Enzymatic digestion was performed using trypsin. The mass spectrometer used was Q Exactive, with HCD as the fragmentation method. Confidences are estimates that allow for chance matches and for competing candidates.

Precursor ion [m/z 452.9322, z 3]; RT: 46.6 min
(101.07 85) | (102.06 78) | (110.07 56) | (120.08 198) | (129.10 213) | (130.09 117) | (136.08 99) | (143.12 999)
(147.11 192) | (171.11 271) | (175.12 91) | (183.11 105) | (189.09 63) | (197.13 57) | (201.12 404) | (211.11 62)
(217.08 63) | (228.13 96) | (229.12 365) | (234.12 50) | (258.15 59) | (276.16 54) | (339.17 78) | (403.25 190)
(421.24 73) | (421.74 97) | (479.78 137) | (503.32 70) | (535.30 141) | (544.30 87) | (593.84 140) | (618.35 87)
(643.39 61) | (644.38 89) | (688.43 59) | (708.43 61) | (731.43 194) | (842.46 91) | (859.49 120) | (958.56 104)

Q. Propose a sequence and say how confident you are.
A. GLVEVQLDKVEK
Confidence: near certain

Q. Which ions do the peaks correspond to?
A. 101.07 imm Q; 102.06 imm E; 129.10 y1-H2O; 130.09 y1-NH3; 143.12 a2; 147.11 y1; 171.11 b2; 201.12 int VE-CO; 211.11 int VE-H2O; 228.13 int VQ; 229.12 int VE; 258.15 y2-H2O; 276.16 y2; 421.24 y7-H2O(2+); 421.74 y7-NH3(2+); 479.78 y8(2+); 503.32 y4; 535.30 y9-H2O(2+); 544.30 y9(2+); 593.84 y10(2+); 618.35 y5; 731.43 y6; 842.46 y7-NH3; 859.49 y7; 958.56 y8

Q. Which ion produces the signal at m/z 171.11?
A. Ion b2 is the peak at m/z 171.11: the first 2 residues (GL), charge 1+.